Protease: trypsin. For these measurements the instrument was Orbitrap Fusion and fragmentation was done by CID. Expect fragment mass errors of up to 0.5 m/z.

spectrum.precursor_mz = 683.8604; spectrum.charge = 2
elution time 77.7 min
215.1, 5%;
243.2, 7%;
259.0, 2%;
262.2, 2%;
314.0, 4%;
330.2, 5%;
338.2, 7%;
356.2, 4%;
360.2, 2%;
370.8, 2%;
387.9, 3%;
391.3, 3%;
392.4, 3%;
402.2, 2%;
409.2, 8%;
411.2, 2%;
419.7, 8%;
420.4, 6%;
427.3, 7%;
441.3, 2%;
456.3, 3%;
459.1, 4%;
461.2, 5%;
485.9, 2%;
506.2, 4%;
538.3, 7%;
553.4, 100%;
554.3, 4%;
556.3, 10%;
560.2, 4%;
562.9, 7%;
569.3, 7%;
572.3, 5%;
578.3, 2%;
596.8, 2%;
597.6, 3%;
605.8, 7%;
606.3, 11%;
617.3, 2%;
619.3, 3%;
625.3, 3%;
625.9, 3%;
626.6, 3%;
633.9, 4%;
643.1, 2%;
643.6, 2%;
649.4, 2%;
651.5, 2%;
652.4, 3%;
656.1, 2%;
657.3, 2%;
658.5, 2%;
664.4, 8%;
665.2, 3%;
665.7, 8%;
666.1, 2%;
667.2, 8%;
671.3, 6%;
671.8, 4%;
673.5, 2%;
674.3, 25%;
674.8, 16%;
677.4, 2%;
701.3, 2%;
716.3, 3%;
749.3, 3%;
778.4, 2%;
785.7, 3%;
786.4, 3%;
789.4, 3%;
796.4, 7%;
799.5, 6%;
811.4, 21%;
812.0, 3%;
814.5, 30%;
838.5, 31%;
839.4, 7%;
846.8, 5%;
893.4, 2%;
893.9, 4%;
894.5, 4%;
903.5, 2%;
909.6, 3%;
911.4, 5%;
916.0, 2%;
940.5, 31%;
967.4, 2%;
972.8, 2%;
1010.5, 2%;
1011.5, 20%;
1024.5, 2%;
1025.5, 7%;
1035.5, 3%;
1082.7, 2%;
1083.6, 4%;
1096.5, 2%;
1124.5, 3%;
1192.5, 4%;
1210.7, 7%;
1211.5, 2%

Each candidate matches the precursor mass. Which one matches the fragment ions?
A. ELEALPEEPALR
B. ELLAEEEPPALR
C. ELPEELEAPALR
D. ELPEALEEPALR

B = ELLAEEEPPALR. b and y ions matched: 9 for A, 16 for B, 8 for C and 7 for D.

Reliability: 99%
Annotation:
456.3 → y4
553.4 → y5
811.4 → y7
940.5 → y8
1011.5 → y9
243.2 → b2
356.2 → b3
427.3 → b4
556.3 → b5
814.5 → b7
911.4 → b8
664.4 → y6-H2O
338.2 → b3-H2O
409.2 → b4-H2O
538.3 → b5-H2O
796.4 → b7-H2O
893.4 → b8-H2O
215.1 → a2
674.8 → precursor-H2O(2+)
554.3 → y5 isotope
665.2 → y6-H2O isotope